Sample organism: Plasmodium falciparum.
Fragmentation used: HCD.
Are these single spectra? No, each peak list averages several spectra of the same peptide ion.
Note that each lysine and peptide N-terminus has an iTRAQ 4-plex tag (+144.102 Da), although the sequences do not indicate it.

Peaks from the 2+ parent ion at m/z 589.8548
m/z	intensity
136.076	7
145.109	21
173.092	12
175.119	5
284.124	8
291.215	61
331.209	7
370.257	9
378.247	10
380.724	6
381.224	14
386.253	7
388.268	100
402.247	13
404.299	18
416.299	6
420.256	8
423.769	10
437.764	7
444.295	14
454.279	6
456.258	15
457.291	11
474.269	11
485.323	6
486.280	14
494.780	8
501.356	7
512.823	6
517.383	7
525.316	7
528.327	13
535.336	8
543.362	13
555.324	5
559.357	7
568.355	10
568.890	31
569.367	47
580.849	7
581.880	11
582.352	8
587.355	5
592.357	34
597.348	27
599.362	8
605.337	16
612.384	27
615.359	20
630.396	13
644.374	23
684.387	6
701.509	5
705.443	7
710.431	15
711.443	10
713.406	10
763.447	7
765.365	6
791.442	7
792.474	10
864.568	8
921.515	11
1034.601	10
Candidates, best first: {"LESLGFPK": "very strong"}
Modified residues: only the fixed ones
Molecular formula: C50[13C]6H91N11[15N]2O14
Explained intensity: 39%
Bonds covered: 7 of 7
Annotation: {"cleaved tag": 145.109, "y1+": 291.215, "y2-H2O+": 370.257, "y2+": 388.268, "b3-H2O+": 456.258, "b3+": 474.269, "y3+": 535.336, "a4+": 559.357, "prec-H2O++": 580.849, "b4+": 587.355, "y4+": 592.357, "b5+": 644.374, "y5+": 705.443, "a6+": 763.447, "b6+": 791.442, "y6+": 792.474, "y7+": 921.515}